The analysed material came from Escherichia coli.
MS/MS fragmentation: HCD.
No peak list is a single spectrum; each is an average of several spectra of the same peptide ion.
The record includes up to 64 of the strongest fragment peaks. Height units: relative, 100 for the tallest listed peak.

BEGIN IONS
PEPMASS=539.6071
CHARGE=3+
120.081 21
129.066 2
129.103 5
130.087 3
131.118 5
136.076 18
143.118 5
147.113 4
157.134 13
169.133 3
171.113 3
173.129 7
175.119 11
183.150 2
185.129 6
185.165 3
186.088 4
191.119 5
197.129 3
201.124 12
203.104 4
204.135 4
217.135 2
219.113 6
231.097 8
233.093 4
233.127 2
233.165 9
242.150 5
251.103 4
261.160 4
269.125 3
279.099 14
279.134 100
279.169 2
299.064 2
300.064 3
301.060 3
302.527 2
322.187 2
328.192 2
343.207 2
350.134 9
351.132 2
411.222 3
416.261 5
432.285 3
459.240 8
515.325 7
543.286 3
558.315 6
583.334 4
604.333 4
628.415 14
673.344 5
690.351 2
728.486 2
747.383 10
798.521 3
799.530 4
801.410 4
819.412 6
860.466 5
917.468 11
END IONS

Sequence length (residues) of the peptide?
13 residues in total.

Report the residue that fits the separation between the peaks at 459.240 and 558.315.
With a residue mass of 99.068, valine (V) matches the gap of 99.075.

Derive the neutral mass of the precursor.
With 1.00728 as the proton mass, (m/z − 1.00728) × 3 = 1615.799 Da.

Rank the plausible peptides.
LQTEVEPFDVHFR
Match confidence: 99%
Also possible: none

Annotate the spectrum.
{"imm. F": 120.081, "y1": 175.119, "b2": 242.150, "y2": 322.187, "y3": 459.240, "y4": 558.315, "y5": 673.344, "y7": 917.468}

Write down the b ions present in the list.
b2.